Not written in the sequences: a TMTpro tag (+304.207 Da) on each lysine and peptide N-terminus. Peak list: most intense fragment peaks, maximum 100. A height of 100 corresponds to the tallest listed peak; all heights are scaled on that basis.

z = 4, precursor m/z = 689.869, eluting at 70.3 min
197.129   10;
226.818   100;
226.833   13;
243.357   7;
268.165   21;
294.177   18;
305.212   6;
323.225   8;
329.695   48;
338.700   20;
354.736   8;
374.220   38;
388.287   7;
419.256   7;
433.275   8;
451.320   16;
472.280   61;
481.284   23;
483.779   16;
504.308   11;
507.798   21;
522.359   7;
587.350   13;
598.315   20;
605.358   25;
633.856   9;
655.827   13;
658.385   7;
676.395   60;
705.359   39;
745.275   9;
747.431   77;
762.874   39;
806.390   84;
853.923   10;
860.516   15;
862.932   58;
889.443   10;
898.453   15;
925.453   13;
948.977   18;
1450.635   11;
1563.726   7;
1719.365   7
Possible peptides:
1) QATAALTALSDVDNDEETRK	99%
PTMs: only the fixed ones | Elemental formula: C103[13C]14H196N28[15N]4O43 | Calculated monoisotopic mass: 2755.4485 Da | Backbone bonds with an ion: 17 of 19 | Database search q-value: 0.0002 | Neutral mass: 2755.447 Da | Order taken from the database: N14-D15, T18-R19
Peak annotations: 806.390 y11 2+ | 747.431 b5 | 676.395 b4 | 862.932 y12 2+ | 705.359 y9 2+ | 762.874 y10 2+ | 605.358 b3 | 598.315 y7 2+ | 948.977 y14 2+ | 451.320 y1 | 483.779 y5 2+ | 898.453 y13 2+ | 860.516 b6 | 655.827 y8 2+ | 587.350 b3-H2O | 504.308 b2 | 853.923 y12-H2O 2+ | 889.443 y13-H2O 2+ | 354.736 y3 2+ | 433.275 b1 | 658.385 b4-H2O | 419.256 y4 2+ | 305.212 whole tag

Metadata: Digest: trypsin. These spectra were measured on Orbitrap Fusion Lumos.